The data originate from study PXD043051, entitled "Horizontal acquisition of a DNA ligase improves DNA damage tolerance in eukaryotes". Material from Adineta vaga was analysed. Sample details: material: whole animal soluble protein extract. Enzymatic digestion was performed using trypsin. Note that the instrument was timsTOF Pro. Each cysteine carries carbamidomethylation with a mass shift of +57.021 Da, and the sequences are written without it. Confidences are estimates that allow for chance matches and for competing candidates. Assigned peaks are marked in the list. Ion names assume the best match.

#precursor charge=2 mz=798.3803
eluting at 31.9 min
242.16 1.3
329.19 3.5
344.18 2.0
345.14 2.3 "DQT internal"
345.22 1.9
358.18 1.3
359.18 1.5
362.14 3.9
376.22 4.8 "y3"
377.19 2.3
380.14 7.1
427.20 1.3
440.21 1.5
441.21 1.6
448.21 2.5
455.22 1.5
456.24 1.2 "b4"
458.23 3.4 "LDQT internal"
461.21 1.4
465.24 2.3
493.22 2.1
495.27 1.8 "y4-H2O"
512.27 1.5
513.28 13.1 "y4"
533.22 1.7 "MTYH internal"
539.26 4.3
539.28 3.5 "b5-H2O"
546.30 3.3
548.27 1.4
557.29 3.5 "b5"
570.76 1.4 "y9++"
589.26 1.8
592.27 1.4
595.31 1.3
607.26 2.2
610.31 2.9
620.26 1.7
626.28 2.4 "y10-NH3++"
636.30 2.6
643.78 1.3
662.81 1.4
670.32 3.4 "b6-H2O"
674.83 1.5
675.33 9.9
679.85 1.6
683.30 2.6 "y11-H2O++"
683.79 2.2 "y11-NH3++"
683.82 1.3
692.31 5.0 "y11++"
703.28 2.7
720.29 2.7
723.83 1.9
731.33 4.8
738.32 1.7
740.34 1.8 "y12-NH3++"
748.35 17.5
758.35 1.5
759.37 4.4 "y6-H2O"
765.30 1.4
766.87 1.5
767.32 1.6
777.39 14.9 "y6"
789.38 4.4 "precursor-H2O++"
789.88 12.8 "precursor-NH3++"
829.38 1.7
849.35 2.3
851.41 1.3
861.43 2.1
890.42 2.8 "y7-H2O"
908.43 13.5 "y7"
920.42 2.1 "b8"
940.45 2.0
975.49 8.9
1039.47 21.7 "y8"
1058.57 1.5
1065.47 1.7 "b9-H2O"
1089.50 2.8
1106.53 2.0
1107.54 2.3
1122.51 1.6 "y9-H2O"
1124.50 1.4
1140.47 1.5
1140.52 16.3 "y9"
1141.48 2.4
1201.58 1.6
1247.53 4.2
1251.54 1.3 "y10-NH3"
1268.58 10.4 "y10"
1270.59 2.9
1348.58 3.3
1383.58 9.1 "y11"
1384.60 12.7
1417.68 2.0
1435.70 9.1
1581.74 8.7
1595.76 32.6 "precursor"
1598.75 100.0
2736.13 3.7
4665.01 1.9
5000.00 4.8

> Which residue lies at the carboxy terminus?
That is lysine (K).

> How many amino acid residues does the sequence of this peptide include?
13 residues in total.

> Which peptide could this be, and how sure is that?
- VLDQTMMTYHTQK [0.99]

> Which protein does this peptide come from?
Calcium-transporting ATPase (XAT740_LOCUS12403, A0A814FN73, Adineta ricciae), residues 1130 to 1142; it is shared, with other genes numbering 10.

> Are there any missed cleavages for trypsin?
No missed sites.

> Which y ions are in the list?
y3, y4, y6, y7, y8, y9, y10 and y11.

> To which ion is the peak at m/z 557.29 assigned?
The annotation at m/z 557.29 is b5, which stands for the first 5 residues (VLDQT), charge 1+.